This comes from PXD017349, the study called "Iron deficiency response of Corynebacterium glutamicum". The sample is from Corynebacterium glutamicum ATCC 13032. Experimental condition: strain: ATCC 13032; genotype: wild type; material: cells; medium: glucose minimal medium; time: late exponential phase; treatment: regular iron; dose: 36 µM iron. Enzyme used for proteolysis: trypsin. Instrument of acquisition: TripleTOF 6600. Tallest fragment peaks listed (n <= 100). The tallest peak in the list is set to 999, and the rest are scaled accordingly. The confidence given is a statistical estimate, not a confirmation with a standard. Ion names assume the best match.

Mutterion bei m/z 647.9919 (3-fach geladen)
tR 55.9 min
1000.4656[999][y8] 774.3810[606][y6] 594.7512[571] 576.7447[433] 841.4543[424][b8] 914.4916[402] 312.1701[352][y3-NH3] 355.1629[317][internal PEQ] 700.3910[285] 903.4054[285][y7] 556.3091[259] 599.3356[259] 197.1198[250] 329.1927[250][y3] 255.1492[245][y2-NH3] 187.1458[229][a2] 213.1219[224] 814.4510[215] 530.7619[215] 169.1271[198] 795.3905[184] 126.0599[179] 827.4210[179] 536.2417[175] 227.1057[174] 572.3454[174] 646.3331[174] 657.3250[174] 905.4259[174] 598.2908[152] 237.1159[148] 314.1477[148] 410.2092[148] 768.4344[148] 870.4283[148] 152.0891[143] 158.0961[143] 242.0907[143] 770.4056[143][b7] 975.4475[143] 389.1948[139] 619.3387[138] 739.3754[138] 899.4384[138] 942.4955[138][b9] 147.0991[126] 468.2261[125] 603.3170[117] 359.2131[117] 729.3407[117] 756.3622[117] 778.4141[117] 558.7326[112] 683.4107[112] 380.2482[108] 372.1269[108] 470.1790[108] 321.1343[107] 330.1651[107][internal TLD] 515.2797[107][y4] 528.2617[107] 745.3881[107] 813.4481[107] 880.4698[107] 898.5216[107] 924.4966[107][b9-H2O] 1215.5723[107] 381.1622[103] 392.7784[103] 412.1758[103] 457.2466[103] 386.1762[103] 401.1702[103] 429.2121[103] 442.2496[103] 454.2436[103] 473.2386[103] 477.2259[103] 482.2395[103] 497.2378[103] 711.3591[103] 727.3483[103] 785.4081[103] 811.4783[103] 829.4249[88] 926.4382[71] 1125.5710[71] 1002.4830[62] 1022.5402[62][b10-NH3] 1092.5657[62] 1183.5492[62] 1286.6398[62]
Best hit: LTLDRGNATPEQMWGPR
Confidence: probable, 90%
Other possibilities: none
Matched intensity: 28%; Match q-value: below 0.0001; Source protein: Cmt1 (cmt1, Q8NTG4); Residues: 229-245; Order not shown by the fragments: L1-N7, Q12-M13, G15-R17